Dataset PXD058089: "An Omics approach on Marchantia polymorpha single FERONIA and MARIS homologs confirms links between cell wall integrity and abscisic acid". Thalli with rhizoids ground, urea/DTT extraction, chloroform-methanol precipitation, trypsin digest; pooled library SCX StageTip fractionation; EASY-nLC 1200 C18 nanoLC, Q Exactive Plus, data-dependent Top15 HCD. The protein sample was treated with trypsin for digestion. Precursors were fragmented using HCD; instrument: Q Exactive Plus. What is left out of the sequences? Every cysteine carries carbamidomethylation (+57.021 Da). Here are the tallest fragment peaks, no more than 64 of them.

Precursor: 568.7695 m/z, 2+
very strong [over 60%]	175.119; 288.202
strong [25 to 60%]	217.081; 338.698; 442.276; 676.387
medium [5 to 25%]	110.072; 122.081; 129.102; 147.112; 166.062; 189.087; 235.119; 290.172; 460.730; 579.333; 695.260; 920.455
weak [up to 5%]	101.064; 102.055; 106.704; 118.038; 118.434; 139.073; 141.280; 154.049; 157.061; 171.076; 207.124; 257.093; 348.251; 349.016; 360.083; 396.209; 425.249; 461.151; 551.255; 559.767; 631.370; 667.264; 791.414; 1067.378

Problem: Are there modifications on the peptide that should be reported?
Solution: Modifications to report: none.

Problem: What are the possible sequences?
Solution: SEEDPHPAVR [near certain]

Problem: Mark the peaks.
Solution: 175.12 (y1); 442.28 (y4); 579.33 (y5); 290.17 (y5^2); 676.39 (y6); 338.70 (y6^2); 791.41 (y7); 396.21 (y7^2); 920.46 (y8); 460.73 (y8^2); 217.08 (b2); 461.15 (b4); 695.26 (b6); 425.25 (y4-NH3); 189.09 (a2); 667.26 (a6); 559.77 (precursor-H2O^2); 207.12 (int(PH-CO)); 235.12 (int(PH)); 102.06 (immonium E); 110.07 (immonium H)